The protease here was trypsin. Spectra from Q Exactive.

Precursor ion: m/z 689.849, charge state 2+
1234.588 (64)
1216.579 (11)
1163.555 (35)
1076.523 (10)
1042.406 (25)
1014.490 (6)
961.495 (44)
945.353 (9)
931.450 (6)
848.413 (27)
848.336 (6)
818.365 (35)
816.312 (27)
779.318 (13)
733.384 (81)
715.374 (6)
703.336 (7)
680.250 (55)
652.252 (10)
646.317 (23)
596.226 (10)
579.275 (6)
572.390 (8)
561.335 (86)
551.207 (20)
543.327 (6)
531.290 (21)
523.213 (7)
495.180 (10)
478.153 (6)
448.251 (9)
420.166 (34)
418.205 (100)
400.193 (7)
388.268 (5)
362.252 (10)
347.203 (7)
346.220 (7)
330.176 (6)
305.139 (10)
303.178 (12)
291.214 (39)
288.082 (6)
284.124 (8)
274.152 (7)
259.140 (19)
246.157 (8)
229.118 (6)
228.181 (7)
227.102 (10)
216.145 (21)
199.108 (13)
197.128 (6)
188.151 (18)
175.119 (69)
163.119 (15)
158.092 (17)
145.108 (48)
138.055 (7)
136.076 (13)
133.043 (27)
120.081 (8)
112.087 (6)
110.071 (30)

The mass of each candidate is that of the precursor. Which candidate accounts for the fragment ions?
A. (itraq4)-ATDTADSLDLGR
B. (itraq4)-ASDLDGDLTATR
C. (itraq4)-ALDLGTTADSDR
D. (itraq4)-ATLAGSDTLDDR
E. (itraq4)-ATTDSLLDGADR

Selected: B, (itraq4)-ASDLDGDLTATR.

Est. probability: 0.99
Fragment ions: 112.087 is imm(R-17), 145.108 is whole tag, 158.092 is y1-17, 175.119 is y1, 188.151 is a1, 216.145 is b1, 229.118 is internal-DL, 259.140 is y2-17, 288.082 is internal-DGD, 303.178 is b2, 330.176 is y3-17, 347.203 is y3, 400.193 is b3-18, 418.205 is b3, 448.251 is y4, 531.290 is b4, 543.327 is y5-18, 561.335 is y5, 646.317 is b5, 703.336 is b6, 715.374 is y7-18, 733.384 is y7, 818.365 is b7, 848.413 is y8, 931.450 is b8, 961.495 is y9, 1014.490 is b9-18, 1076.523 is y10, 1163.555 is y11